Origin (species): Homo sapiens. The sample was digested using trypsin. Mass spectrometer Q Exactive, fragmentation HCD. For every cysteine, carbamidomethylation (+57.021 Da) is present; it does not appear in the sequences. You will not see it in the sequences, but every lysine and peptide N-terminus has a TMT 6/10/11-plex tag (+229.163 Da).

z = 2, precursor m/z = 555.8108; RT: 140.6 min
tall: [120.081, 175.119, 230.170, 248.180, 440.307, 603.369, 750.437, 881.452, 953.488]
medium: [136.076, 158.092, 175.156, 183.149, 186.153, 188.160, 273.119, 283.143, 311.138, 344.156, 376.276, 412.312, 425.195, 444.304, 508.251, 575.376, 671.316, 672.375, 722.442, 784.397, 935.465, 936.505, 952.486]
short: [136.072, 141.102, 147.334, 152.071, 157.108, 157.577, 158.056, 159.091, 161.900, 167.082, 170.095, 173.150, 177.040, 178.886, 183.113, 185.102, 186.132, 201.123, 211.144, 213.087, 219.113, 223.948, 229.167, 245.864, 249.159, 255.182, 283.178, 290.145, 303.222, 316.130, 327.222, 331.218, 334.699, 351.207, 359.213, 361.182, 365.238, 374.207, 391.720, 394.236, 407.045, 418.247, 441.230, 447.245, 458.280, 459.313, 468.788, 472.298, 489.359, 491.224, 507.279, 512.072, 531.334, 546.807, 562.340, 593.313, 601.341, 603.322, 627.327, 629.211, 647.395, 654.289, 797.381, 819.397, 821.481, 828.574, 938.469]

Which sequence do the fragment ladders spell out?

The precursor's neutral mass is 1109.607 Da, given m/z 555.8108 and charge 2+.

Start at 19.018 (water plus a proton) and follow the y series from the C-terminus:
y1 175.119: +156.101 = R
y2 290.145: +115.026 = D
y3 361.182: +71.037 = A
y4 508.251: +147.069 = F
y5 671.316: +163.065 = Y
y6 784.397: +113.081 = L/I
Remainder from the last y ion to MH+: 326.22 = P with the terminal +229.16

Starting from a proton (1.007), the b series reads from the N-terminus:
b1 327.222: +326.215 = P with the terminal +229.16
b2 440.307: +113.085 = L/I
b3 603.369: +163.062 = Y
b4 750.437: +147.068 = F
b5 821.481: +71.044 = A
b6 936.505: +115.024 = D
Last b ion to MH+ minus water: 156.10 = R

Spectrum assigned to PLYFADR (calc. 1109.607 Da). These steps cannot tell L from I.

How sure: secure
Peaks accounted for:
immonium F 120.081
immonium Y 136.076
y1-H2O 157.108
y1-NH3 158.092
y1 175.119
internal FA 219.113
cleaved tag 230.170
y2-NH3 273.119
internal YF-CO 283.143
y2 290.145
internal YF 311.138
b1 327.222
y3-NH3 344.156
y3 361.182
a2 412.312
b2 440.307
y4-NH3 491.224
y4 508.251
precursor-H2O^2 546.807
a3 575.376
b3 603.369
y5-NH3 654.289
y5 671.316
a4 722.442
b4 750.437
y6 784.397
b5 821.481
b6 936.505